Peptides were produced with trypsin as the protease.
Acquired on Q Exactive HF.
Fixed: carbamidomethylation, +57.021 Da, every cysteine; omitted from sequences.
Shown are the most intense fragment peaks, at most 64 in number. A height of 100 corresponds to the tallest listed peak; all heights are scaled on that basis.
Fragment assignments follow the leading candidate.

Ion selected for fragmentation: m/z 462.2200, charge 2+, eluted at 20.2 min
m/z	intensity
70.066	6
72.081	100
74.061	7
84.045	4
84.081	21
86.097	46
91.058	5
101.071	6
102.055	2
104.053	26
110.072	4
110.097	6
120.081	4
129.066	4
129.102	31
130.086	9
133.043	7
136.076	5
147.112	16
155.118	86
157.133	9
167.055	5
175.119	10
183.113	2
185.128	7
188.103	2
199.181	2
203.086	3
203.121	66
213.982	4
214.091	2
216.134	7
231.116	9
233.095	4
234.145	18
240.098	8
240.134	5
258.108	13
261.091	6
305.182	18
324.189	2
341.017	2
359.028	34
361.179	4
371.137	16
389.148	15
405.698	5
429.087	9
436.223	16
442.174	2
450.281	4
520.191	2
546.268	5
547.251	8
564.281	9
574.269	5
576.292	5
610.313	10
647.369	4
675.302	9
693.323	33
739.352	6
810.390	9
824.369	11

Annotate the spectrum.
147.11: y1 +K
234.15: y2 +S
305.18: y3 +A
436.22: y4 +M
564.28: y5 +Q
693.32: y6 +E
824.37: y7 +M
231.12: b2 +VM
129.10: y1-H2O
130.09: y1-NH3
216.13: y2-H2O
546.27: y5-H2O
547.25: y5-NH3
203.12: a2
203.09: internal MA
233.10: internal ME-CO
240.10: internal EQ-H2O
258.11: internal EQ
261.09: internal ME
371.14: internal MEQ-H2O
389.15: internal MEQ
520.19: internal MEQM
72.08: immonium V
84.05: immonium E-H2O
84.08: immonium K-NH3
101.07: immonium Q
102.06: immonium E
104.05: immonium M

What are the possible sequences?
* VMEQMASK (99%)